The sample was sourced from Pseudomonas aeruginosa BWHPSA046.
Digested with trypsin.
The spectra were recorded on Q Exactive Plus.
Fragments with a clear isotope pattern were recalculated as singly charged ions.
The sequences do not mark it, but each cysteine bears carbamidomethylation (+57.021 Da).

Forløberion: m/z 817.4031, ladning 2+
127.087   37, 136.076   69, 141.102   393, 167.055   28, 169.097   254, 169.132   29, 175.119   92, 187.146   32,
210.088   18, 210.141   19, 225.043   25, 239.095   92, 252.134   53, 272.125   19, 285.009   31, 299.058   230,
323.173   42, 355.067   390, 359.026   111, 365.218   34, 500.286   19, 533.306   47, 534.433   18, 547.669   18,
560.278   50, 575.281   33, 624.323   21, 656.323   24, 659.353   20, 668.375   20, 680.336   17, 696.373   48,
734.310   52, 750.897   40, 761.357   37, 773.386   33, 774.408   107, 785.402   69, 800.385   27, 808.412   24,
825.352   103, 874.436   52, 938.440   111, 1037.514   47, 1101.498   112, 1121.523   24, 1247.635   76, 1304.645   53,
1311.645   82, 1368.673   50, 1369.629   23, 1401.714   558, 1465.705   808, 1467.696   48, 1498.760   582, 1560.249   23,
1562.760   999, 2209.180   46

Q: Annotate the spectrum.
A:
175.119: y1
825.352: y8
938.440: y9
1101.498: y10
1311.645: y12
656.323: y12^2+
1368.673: y13
1465.705: y14
1562.760: y15
169.097: b2
323.173: b4
533.306: b6
696.373: b7
761.357: y8-CH4SO
874.436: y9-CH4SO
1247.635: y12-CH4SO
624.323: y12-CH4SO^2+
1401.714: y14-CH4SO
1498.760: y15-CH4SO
773.386: y15-NH3^2+
141.102: a2
668.375: a7
785.402: parent-CH4SO^2+
808.412: parent-H2O^2+
252.134: PPG internal
365.218: PGPI internal
136.076: imm Y

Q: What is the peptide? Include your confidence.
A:
1. APPGPIYLGNSGTSM(ox)R (0.99)

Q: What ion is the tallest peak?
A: The m/z 1562.760 peak is y15, meaning the last 15 residues (PPGPIYLGNSGTSMR), charge 1+.

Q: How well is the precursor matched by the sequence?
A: m/z calculated: 817.4038. Resulting error: -0.8 ppm.